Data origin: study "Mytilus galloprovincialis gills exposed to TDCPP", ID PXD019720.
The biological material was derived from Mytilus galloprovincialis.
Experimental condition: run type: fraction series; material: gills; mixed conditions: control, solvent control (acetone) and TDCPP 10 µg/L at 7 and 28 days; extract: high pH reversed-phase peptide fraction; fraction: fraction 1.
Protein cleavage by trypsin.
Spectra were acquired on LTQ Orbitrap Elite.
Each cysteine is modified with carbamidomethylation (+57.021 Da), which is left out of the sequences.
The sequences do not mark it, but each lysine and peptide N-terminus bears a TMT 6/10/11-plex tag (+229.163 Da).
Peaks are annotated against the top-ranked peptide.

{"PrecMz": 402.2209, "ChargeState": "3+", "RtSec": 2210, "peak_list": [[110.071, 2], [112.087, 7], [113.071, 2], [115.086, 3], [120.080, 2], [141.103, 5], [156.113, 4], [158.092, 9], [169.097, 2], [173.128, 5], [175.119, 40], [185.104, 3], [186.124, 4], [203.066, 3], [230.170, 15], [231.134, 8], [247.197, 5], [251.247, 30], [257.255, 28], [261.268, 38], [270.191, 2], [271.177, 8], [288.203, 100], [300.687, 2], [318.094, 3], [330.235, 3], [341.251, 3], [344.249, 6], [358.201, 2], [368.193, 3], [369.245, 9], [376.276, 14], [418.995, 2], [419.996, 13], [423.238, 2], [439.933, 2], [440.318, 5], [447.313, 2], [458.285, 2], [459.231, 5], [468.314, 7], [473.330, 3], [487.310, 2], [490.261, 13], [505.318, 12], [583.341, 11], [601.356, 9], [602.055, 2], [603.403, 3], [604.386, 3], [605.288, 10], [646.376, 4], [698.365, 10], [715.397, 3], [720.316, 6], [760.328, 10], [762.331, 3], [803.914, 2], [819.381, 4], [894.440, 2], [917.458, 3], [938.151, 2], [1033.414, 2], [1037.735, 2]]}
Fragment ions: 175.119: y1 +R; 288.203: y2 +I; 490.261: y4 +SD; 605.288: y5 +D; 720.316: y6 +D; 819.381: y7 +V; 300.687: b3 2+ +RVD; 715.397: b4 +D; 358.201: b4 2+; 917.458: b6 +SD; 459.231: b6 2+; 158.092: y1-NH3; 270.191: y2-H2O; 271.177: y2-NH3; 468.314: b2-NH3; 583.341: b3-NH3; 698.365: b4-NH3; 203.066: DS internal; 318.094: DDS internal; 112.087: Imm-R-NH3; 230.170: intact tag
ID: RVDDSDIR, very strong, 99%
PTMs: only the fixed ones | Matched intensity: 49% | Bonds covered: 6 of 7 | Source protein: Nuclear pore complex protein Nup153 (MGAL_10B086881, A0A8B6H8V2) | Taxon: Mytilus galloprovincialis | Observed mass: 1203.641 Da | Order not shown by the fragments: S5-D6